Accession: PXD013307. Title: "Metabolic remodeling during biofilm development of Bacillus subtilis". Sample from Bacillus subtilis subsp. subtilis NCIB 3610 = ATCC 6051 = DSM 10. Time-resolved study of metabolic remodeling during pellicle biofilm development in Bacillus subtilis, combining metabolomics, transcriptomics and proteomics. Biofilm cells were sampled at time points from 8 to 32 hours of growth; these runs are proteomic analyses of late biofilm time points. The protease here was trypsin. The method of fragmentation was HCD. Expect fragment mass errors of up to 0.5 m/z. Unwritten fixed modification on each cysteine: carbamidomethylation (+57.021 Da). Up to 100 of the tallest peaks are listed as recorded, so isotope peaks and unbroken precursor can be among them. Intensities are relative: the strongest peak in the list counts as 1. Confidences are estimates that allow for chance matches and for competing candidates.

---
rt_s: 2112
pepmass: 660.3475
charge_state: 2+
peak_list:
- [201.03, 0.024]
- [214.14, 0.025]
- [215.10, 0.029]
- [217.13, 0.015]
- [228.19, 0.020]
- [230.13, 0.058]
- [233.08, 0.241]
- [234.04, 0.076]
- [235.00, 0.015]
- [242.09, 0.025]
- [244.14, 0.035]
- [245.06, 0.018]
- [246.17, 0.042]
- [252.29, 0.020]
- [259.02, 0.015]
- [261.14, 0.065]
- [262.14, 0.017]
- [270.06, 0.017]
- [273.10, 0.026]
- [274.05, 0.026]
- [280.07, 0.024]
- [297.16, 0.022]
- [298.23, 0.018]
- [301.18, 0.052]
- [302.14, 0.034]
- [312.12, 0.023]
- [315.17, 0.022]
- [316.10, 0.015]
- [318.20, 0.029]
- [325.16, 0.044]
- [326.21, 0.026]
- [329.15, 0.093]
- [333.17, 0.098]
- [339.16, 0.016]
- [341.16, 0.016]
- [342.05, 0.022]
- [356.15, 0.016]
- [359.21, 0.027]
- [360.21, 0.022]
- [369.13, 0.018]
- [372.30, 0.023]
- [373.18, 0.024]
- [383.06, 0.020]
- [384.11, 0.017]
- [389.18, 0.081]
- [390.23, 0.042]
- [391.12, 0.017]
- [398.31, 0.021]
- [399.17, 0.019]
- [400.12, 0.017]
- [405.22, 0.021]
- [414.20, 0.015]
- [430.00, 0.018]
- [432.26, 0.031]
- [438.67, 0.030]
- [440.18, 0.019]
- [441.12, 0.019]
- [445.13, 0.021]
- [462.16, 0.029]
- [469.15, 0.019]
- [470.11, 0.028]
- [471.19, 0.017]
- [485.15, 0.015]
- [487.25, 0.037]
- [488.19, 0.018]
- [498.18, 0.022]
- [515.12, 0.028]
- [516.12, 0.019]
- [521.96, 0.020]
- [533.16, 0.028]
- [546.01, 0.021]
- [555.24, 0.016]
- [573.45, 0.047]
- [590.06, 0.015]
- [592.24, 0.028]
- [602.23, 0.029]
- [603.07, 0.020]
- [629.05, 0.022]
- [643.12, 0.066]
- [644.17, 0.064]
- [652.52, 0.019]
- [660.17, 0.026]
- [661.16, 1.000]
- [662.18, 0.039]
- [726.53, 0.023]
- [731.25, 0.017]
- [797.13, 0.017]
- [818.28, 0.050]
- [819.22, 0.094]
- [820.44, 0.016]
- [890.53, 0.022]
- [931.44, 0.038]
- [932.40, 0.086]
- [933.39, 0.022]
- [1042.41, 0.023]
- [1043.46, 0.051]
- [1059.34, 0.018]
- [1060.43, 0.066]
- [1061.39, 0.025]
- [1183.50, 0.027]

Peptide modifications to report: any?
Affirmative: oxidation on M1.

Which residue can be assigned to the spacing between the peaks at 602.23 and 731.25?
The gap amounts to 129.02; the matching residue is glutamate (E) at residue mass 129.04.

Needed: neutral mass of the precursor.
Taking the proton mass 1.00728 off the m/z and then multiplying by 2 gives 1318.680 Da.

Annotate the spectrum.
- 246.17: y2
- 359.21: y3
- 487.25: y4
- 602.23: y5
- 731.25: y6
- 818.28: y7
- 931.44: y8
- 261.14: b2
- 389.18: b3
- 341.16: y3-H2O
- 485.15: b4-NH3
- 233.08: a2

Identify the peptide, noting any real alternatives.
M(+15.99)IQLSEDQIVK, 99%

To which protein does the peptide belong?
Arginine biosynthesis bifunctional protein ArgJ (argJ, P36843), residues 1 to 11.

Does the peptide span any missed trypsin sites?
No site was missed.

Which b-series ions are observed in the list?
b2 and b3.